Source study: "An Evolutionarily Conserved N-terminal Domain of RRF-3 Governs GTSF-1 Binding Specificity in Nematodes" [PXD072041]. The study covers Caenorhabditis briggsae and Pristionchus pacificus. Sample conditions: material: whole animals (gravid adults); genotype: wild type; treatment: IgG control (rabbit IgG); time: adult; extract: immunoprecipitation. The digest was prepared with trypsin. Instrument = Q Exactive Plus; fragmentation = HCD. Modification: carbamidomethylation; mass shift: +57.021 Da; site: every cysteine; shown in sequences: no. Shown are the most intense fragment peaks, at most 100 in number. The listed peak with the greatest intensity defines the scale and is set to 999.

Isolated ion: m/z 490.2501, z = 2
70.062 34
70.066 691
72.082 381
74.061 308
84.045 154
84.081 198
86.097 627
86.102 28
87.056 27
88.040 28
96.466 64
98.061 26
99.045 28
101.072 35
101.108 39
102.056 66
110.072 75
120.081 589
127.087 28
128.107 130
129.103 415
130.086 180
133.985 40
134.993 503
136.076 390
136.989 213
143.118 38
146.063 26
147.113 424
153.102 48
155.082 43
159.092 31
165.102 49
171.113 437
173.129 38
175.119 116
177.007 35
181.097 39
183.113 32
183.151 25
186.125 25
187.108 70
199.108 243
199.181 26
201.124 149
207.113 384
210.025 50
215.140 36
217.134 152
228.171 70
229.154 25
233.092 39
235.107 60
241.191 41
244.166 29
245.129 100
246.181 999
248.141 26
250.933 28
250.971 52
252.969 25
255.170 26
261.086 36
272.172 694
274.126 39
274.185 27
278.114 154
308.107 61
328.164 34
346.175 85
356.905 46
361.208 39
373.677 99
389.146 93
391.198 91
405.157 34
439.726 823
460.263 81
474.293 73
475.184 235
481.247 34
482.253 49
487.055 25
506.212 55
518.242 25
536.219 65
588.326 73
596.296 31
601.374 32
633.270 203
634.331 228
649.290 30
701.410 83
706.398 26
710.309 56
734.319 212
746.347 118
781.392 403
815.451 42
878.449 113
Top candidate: TPFCLDVK (99%)
Chemical formula: C44H70N10O13S
Calculated mass: 978.4845 Da
Mass error: +1.2 ppm
Intensity explained: 61%
Cleavages seen: 7 of 7
Organism: Pristionchus pacificus
Observed mass: 978.486 Da
Order taken from the database: none
Explained peaks:
| m/z | ion |
|---|---|
| 246.181 | y2 |
| 439.726 | y7++ |
| 70.066 | Imm-P |
| 86.097 | Imm-L/I |
| 120.081 | Imm-F |
| 171.113 | a2 |
| 147.113 | y1 |
| 129.103 | y1-H2O |
| 781.392 | y6 |
| 72.082 | Imm-V |
| 74.061 | a1 |
| 199.108 | b2 |
| 634.331 | y5 |
| 734.319 | b6 |
| 633.270 | int(PFCLD) |
| 84.081 | Imm-K-NH3 |
| 130.086 | y1-NH3 |
| 217.134 | int(PF-CO) |
| 878.449 | y7 |
| 245.129 | int(PF) |
| 391.198 | y6++ |
| 346.175 | b3 |
| 474.293 | y4 |
| 228.171 | y2-H2O |
| 536.219 | int(FCLD) |
| 308.107 | int(FC) |
| 506.212 | b4 |
| 101.108 | Imm-K |
| 181.097 | b2-H2O |
| 361.208 | y3 |
| 481.247 | prec-H2O++ |
| 328.164 | b3-H2O |
| 405.157 | int(PFC) |
| 88.040 | Imm-D |
| 229.154 | y2-NH3 |
| 518.242 | int(PFCL) |